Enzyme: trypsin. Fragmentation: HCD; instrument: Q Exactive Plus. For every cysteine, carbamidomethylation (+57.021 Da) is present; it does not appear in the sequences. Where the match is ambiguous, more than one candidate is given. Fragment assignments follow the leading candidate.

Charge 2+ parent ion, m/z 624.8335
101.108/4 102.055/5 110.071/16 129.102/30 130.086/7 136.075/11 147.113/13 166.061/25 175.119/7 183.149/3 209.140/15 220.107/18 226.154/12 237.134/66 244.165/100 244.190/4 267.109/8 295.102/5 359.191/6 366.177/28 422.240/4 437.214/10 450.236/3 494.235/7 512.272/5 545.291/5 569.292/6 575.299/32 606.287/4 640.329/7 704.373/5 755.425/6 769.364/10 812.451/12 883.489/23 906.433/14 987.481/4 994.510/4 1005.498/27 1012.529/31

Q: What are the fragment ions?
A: y1 +K at 147.113, y2 +P at 244.165, y3 +D at 359.191, y5 +SV at 545.291, y7 +PI at 755.425, y8 +G at 812.451, y9 +A at 883.489, y10 +E at 1012.529, y11(2+) +H at 575.299, b2 +VH at 237.134, b3 +E at 366.177, b4 +A at 437.214, b5 +G at 494.235, b7 +PI at 704.373, b10 +SVD at 1005.498, y1-H2O at 129.102, y1-NH3 at 130.086, y2-H2O at 226.154, y10-H2O at 994.510, b10-H2O at 987.481, a2 at 209.140, internal HE at 267.109, internal PISVD at 512.272, immonium K at 101.108, immonium E at 102.055, immonium H at 110.071

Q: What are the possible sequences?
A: VHEAGPISVDPK
Estimated confidence: 99%

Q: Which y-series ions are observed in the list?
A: y1, y2, y3, y5, y7, y8, y9, y10 and y11.

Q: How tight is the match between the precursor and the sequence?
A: The error is +1.2 ppm relative to the theoretical m/z of 624.8328.

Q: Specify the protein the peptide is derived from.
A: THO complex subunit 2 (AXG93_3818s1490, A0A176VH08), residues 422 to 433 (other genes whose proteins hold it: 1).